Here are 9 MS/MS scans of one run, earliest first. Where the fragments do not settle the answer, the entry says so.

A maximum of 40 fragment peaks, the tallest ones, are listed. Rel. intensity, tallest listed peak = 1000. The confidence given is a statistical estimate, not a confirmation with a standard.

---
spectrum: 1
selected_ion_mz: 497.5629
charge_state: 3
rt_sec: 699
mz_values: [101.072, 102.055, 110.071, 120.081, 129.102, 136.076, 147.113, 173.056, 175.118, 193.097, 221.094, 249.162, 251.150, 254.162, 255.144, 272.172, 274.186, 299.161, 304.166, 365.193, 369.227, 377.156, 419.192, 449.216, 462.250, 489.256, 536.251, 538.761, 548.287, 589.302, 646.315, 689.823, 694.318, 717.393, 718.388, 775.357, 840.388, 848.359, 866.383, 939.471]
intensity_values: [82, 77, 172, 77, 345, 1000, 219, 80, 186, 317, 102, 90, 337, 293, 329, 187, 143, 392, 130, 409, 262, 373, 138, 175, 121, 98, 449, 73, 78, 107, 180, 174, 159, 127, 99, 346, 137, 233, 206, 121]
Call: LHNPYGDGTSC[+71.0371]QK (90%)
Species: Cellulophaga lytica
What each peak is:
136.076 Imm-Y
536.251 y4
365.193 b3
129.102 y1-18
251.150 b2
193.097 int YG-28
848.359 y8-18
147.113 y1
866.383 y8
449.216 y3
110.071 Imm-H
694.318 y6
462.250 b4
221.094 int YG
101.072 Imm-Q
173.056 int GD

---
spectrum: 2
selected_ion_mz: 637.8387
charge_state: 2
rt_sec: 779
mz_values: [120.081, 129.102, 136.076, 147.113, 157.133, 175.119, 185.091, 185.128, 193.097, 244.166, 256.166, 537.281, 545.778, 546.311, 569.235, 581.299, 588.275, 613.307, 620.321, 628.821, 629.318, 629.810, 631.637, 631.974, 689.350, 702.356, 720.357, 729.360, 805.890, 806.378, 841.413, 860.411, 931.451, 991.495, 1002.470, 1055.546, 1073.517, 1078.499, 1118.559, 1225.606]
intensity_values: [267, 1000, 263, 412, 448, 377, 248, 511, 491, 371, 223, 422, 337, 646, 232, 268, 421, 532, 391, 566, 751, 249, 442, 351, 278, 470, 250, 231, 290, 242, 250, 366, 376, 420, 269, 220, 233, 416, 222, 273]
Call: LAAAC[+71.0371]LDSQRR (90%)
Species: Cellulophaga lytica
What each peak is:
629.318 parent-17(2+)
546.311 y4
185.128 b2
157.133 a2
175.119 y1
931.451 y7-17
545.778 y9(2+)
1002.470 y8-17
581.299 y10(2+)
1073.517 y9-17
729.360 b7
256.166 b3

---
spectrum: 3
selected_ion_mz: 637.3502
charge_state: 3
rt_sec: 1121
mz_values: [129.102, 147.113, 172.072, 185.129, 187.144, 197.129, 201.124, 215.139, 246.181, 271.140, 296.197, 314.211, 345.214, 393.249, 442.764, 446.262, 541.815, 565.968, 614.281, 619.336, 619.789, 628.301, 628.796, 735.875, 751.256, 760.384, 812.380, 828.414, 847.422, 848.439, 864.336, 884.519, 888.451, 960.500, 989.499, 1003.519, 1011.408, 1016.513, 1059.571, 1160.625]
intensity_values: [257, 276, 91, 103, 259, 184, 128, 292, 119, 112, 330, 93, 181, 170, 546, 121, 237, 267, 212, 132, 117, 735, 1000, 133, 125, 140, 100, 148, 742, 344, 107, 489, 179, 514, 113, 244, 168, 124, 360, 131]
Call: ITPKGESDPTPEEKLLR (90%)
Molecular formula: C83H140N22O29
Bond coverage: 4 of 16
Species: Cellulophaga lytica
What each peak is:
442.764 y7(2+)
884.519 y7
215.139 b2
565.968 y15(3+)
187.144 a2
541.815 y9(2+)
614.281 int PKGESD
197.129 b2-18
828.414 b8
735.875 y13(2+)

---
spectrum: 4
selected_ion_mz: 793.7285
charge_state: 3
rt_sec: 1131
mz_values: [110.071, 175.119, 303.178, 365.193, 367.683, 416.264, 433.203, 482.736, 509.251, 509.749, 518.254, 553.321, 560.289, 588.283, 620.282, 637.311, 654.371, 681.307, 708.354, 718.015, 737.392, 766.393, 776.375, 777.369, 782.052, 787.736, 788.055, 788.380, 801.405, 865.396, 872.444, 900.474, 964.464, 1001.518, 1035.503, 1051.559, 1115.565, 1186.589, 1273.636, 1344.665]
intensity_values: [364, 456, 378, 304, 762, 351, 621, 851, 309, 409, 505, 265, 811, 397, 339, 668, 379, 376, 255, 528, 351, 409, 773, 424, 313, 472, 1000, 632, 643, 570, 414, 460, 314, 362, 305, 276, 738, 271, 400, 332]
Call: QVHGSQPMVAASANTVM[Oxidation]THIQR (99%)
Molecular formula: C98H163N33O32S2
Bond coverage: 19 of 21
Species: Cellulophaga lytica
What each peak is:
788.055 parent-17(3+)
482.736 b9(2+)
367.683 b7(2+)
1115.565 y9
637.311 b6
801.405 y6
433.203 b8(2+)
865.396 b8
718.015 y20(3+)
518.254 b10(2+)
900.474 y7
175.119 y1
509.749 b10-17(2+)
1273.636 y11
588.283 b12-18(2+)
654.371 y5
303.178 y2
681.307 b14-17(2+)
110.071 Imm-H
1001.518 y8
416.264 y3
620.282 b6-17
1344.665 y12
964.464 b9
509.251 b5
1035.503 b10
365.193 b3
1051.559 y9-64
1186.589 y10
553.321 y4
708.354 y13(2+)

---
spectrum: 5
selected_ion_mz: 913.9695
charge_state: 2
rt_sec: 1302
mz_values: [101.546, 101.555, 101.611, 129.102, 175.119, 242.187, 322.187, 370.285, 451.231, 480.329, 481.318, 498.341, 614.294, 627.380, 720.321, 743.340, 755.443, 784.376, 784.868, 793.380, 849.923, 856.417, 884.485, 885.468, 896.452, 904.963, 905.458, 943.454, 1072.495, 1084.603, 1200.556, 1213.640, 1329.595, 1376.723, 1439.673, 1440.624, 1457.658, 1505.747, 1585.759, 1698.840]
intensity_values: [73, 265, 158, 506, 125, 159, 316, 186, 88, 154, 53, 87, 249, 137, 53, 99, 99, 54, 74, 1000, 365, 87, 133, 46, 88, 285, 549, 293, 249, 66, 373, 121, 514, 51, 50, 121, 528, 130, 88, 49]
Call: KLKQEQESLEYEFR (99%)
Molecular formula: C81H127N21O27
Bond coverage: 13 of 13
Species: Cellulophaga lytica
What each peak is:
793.380 y12(2+)
905.458 parent-17(2+)
1457.658 y11
1329.595 y10
1200.556 y9
849.923 y13(2+)
322.187 y2
943.454 y7
904.963 parent-18(2+)
1072.495 y8
614.294 y4
370.285 b3
242.187 b2
480.329 b4-18
627.380 b5
884.485 b7
1505.747 b12
175.119 y1
1213.640 b10
1440.624 y11-17
755.443 b6
743.340 y5
451.231 y3
1585.759 y12
856.417 y6
498.341 b4
784.868 y12-17(2+)
1084.603 b9
784.376 y12-18(2+)
481.318 b4-17
720.321 y11-18(2+)
1698.840 y13

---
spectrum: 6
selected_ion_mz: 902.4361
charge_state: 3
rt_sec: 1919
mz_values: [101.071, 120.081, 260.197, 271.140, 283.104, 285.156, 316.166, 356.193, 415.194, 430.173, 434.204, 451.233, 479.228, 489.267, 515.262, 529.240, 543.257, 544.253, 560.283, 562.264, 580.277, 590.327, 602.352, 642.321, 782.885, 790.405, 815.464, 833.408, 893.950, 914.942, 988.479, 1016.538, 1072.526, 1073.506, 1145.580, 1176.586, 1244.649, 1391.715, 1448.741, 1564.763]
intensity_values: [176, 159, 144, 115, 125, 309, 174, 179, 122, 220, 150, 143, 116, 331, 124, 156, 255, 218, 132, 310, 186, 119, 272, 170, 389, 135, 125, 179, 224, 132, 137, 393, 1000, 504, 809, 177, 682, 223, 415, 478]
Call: AAQSGFPAFYTPAGYGTEVAEGKETR (90%)
Molecular formula: C121H177N31O40
Bond coverage: 11 of 25
Species: Cellulophaga lytica
What each peak is:
1072.526 y20(2+)
1564.763 y15
782.885 y15(2+)
562.264 b6
544.253 b6-18
580.277 int PAFYT
833.408 y16(2+)
1176.586 y11
101.071 Imm-Q
316.166 int FPA
120.081 Imm-F
988.479 y18(2+)
790.405 y7
914.942 y17(2+)
560.283 y10(2+)
415.194 b5
590.327 y5
479.228 int PAFY
271.140 b3
Looks chimeric with: IGNAGFVENSNVINDLK (2+, m/z 902.47): y2 260.197, b3 285.156, b4 356.193, y4 489.267, y5 602.352, y7 815.464, y9 1016.538, y10 1145.580, y11 1244.649, y12 1391.715, y13 1448.741

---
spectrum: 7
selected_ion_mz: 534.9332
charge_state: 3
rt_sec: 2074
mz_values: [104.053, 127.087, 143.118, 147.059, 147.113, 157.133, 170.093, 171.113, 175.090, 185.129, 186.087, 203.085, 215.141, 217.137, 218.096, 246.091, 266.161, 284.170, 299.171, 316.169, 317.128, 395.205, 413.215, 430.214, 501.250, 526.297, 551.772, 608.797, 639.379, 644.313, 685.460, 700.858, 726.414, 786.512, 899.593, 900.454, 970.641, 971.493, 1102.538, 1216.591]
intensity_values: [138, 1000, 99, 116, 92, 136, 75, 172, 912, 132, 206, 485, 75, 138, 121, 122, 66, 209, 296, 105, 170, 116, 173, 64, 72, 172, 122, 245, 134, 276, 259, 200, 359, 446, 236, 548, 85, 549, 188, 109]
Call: AMLANMAC[+71.0371]SLIEHK (90%)
Species: Cellulophaga lytica
What each peak is:
175.090 a2
971.493 y8
900.454 y7
203.085 b2
726.414 y6
299.171 int LAN
644.313 y11(2+)
608.797 y10(2+)
284.170 y2
186.087 int AN
700.858 y12(2+)
1102.538 y9
413.215 y3
526.297 y4
317.128 int ANM
104.053 Imm-M
157.133 int LA-28
639.379 y5
185.129 int LA
246.091 int NM
551.772 y9(2+)
218.096 int NM-28
395.205 y3-18
1216.591 y10
316.169 b3
147.113 y1
501.250 b5
266.161 y2-18
430.214 int MLAN

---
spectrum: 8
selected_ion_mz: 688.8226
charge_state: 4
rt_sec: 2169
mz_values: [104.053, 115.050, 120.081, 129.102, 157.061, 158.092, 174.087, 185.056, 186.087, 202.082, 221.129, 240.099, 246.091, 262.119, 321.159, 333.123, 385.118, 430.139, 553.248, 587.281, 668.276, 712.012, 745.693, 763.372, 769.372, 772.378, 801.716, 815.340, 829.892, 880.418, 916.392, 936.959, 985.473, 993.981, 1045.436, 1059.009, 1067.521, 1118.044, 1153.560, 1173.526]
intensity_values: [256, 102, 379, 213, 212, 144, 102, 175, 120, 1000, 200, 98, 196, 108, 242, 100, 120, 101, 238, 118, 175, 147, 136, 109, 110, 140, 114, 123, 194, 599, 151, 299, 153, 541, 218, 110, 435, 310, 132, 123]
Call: SNMNATFNLTDEKLKETFDTMC[+71.0371]K (90%)
Species: Cellulophaga lytica
What each peak is:
202.082 b2
880.418 y14(2+)
993.981 y16(2+)
1067.521 y17(2+)
120.081 Imm-F
1118.044 y18(2+)
936.959 y15(2+)
104.053 Imm-M
321.159 y2
553.248 y4
1045.436 y8
129.102 y1-18
246.091 int NM
829.892 y13(2+)
668.276 y5
185.056 b2-17
985.473 y16-17(2+)
916.392 y7
712.012 y17(3+)
158.092 int NA-28
772.378 y12(2+)
745.693 y18(3+)
1153.560 y19(2+)
1173.526 y9
815.340 y6
186.087 int NA
587.281 y14(3+)
1059.009 y17-17(2+)
769.372 y19(3+)
763.372 y12-18(2+)
262.119 int FN
174.087 a2
430.139 b4-17
333.123 b3

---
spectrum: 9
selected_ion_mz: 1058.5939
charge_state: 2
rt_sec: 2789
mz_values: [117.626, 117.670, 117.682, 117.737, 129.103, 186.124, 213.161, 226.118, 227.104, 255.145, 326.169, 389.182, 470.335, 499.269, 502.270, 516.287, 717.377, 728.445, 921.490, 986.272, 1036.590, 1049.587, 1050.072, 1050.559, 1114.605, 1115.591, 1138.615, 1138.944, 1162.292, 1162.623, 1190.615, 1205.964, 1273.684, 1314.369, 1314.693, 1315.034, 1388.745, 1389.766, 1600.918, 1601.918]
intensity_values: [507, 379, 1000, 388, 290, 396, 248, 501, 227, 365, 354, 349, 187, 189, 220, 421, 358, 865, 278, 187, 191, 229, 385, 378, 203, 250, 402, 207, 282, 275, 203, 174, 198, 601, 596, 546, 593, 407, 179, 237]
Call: LVLFATGMGNIRDVIPFPR (60%)
What each peak is:
728.445 y6
1388.745 b13
516.287 y4
1050.072 parent-17(2+)
255.145 y2-17
213.161 b2
1601.918 b15 M+1
1049.587 parent-18(2+)
1273.684 b12
499.269 y4-17
1600.918 b15

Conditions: The study covers Cellulophaga lytica and Pseudosulfitobacter pseudonitzschiae. Sample conditions: material: cells from agar colonies; medium: RMAR agar (1.2% agar). The digesting enzyme was trypsin. Recorded with HCD fragmentation (instrument: Orbitrap Exploris 480).